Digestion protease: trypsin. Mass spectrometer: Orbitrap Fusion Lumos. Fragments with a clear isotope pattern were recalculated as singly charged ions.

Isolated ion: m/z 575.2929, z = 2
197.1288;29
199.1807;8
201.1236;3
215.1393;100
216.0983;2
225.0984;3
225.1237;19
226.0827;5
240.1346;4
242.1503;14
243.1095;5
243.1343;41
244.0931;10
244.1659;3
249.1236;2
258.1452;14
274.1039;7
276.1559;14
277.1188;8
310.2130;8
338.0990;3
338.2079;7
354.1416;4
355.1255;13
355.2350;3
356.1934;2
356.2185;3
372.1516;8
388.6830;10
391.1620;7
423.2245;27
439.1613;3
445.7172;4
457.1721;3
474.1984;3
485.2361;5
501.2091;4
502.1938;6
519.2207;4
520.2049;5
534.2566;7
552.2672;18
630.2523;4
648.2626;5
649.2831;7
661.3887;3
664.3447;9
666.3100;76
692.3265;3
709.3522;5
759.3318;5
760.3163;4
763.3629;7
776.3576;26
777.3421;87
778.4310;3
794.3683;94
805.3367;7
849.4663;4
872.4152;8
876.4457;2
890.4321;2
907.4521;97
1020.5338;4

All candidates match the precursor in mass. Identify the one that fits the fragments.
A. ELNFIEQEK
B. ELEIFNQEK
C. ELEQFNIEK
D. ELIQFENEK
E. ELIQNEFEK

ELIQNEFEK, option E.

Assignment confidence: 99%
Assigned peaks: a2 at 215.1393; y7 at 907.4521; y6 at 794.3683; y6-NH3 at 777.3421; y5 at 666.3100; b2 at 243.1343; y3 at 423.2245; y6-H2O at 776.3576; b2-H2O at 225.1237; y4 at 552.2672; y2-H2O at 258.1452; y2 at 276.1559; internal IQ at 242.1503; internal NE at 244.0931; y6-H2O++ at 388.6830; internal QNE at 372.1516; internal EF at 277.1188; y4-H2O at 534.2566; internal NEF at 391.1620; y5-NH3 at 649.2831; b3-H2O at 338.2079; internal NE-H2O at 226.0827; internal QN at 243.1095; internal IQNE at 485.2361; internal NEFE at 520.2049; b6-H2O at 709.3522; internal QNEF at 519.2207; y7-NH3++ at 445.7172; y8 at 1020.5338; internal QNE-H2O at 354.1416; internal LIQ at 355.2350; b3 at 356.2185; internal IQN at 356.1934; internal EF-CO at 249.1236; y7-NH3 at 890.4321; internal NE-CO at 216.0983